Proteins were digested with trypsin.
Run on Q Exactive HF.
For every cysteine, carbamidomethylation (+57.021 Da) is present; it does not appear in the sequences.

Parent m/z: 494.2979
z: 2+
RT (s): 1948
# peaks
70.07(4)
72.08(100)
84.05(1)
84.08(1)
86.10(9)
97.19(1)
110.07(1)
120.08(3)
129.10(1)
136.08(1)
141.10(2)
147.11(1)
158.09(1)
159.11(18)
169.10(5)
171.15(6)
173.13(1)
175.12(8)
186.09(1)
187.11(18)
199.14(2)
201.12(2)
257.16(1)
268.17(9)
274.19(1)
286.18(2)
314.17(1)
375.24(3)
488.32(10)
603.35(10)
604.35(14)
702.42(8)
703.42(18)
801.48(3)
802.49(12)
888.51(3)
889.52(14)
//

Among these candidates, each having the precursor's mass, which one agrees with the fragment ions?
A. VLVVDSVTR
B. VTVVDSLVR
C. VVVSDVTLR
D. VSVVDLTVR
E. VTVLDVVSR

Chosen: D (VSVVDLTVR). b and y ions matched to peaks: 3 for A, 4 for B, 5 for C, 10 for D and 3 for E.

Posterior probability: 99%
Matched peaks: 175.12 = y1+, 274.19 = y2+, 375.24 = y3+, 488.32 = y4+, 603.35 = y5+, 702.42 = y6+, 801.48 = y7+, 888.51 = y8+, 187.11 = b2+, 286.18 = b3+, 158.09 = y1-NH3+, 257.16 = y2-NH3+, 169.10 = b2-H2O+, 268.17 = b3-H2O+, 159.11 = a2+, 171.15 = internal VV-CO, 173.13 = internal TV-CO, 199.14 = internal VV, 201.12 = internal TV, 314.17 = internal VVD, 72.08 = V immonium, 86.10 = L/I immonium